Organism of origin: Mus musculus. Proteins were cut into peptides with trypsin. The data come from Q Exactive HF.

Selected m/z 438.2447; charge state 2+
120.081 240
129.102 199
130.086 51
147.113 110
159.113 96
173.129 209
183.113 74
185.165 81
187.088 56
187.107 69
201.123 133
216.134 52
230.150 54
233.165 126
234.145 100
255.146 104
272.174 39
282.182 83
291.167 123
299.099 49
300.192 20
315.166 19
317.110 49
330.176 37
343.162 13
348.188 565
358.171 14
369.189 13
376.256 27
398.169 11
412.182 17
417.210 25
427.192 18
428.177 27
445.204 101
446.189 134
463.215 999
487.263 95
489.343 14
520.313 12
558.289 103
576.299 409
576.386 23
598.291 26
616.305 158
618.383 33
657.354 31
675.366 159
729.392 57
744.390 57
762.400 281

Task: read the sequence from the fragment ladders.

The neutral mass of the precursor (m/z 438.2447, 2+) is 874.475 Da.

y series | from C-terminus | start H2O + H+ (19.018):
y1 147.113: +128.095 = K
y2 234.145: +87.032 = S
y3 291.167: +57.022 = G
y4 348.188: +57.021 = G
y5 463.215: +115.027 = a mass that would fit D
y6 576.299: +113.084 = L/I
y7 675.366: +99.067 = V
y8 762.400: +87.034 = S
MH+ minus the last y ion: 113.08 = L/I

b-ion ladder, read starting at the N-terminus, from a single proton (1.007):
b2 201.123: +200.116 = a gap consistent with L/I + S, or T + V
b3 300.192: +99.069 = V

Together the steps give LSVL[gap 115.027]GGSK, with each open stretch written as its mass. L is written for L/I.

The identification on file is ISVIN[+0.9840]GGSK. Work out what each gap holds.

115.027 = N[+0.9840] (calculated 115.027)
Total: 874.476 Da calculated, 874.475 Da from the precursor.

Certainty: 0.99
Peak labels: y1-H2O = 129.102, y1-NH3 = 130.086, y1 = 147.113, internal SV-CO = 159.113, a2 = 173.129, b2-H2O = 183.113, internal SV = 187.107, b2 = 201.123, y2-H2O = 216.134, y2 = 234.145, b3-H2O = 282.182, y3 = 291.167, b3 = 300.192, internal N[+0.9840]GGS = 317.110, y4-H2O = 330.176, internal IN[+0.9840]GG = 343.162, y4 = 348.188, y5-H2O = 445.204, y5-NH3 = 446.189, y5 = 463.215, y6-H2O = 558.289, y6 = 576.299, y7-H2O = 657.354, y7 = 675.366, y8-H2O = 744.390, y8 = 762.400